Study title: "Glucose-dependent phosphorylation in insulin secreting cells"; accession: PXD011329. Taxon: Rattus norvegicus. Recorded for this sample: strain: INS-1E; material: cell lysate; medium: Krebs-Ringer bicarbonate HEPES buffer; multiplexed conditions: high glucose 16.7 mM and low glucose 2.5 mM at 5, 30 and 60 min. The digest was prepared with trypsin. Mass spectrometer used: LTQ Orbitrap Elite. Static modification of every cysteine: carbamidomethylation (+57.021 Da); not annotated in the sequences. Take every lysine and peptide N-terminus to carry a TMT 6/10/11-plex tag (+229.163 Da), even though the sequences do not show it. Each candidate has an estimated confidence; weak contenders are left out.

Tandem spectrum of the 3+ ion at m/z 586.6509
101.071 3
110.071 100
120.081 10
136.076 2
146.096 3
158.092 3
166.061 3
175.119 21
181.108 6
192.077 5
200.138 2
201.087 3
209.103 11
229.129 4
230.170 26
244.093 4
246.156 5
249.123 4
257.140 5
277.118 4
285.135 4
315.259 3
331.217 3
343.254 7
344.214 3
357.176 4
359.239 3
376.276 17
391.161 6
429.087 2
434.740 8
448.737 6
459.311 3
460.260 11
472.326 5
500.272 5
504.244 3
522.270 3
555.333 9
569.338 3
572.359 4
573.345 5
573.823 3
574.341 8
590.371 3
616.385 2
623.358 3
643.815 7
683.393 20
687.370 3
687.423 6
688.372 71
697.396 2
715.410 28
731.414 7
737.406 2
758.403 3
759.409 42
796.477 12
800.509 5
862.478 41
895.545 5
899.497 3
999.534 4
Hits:
- TELDAHFENLLAR | 0.99
Formula: C75[13C]4H125N20[15N]O24; Explained intensity: 77%; From protein: Endophilin-B2 (Sh3glb2, Q5PPJ9); Species: Rattus norvegicus; Observed mass: 1756.931 Da; Residues whose order the peaks leave open: E8-N9
Fragment matches: imm. H (110.071); b4 (688.372); b5 (759.409); y7 (862.478); y6 (715.410); whole tag (230.170); y1 (175.119); b2 (460.260); int(AH) (209.103); imm. F (120.081); b3-H2O (555.333); a5 (731.414); b9++ (643.815); int(FEN) (391.161); int(AH-CO) (181.108); b6++ (448.737); b3 (573.345); y8++ (500.272); y2 (246.156); y4 (472.326); int(HF-CO) (257.140); int(EN) (244.093); y8 (999.534); int(ENL) (357.176); int(FE-CO) (249.123); y2-NH3 (229.129); int(FE) (277.118); int(HF) (285.135); b1 (331.217); y3 (359.239); y1-NH3 (158.092); y5-NH3 (569.338); int(FENL) (504.244); b7++ (522.270); y6-H2O (697.396)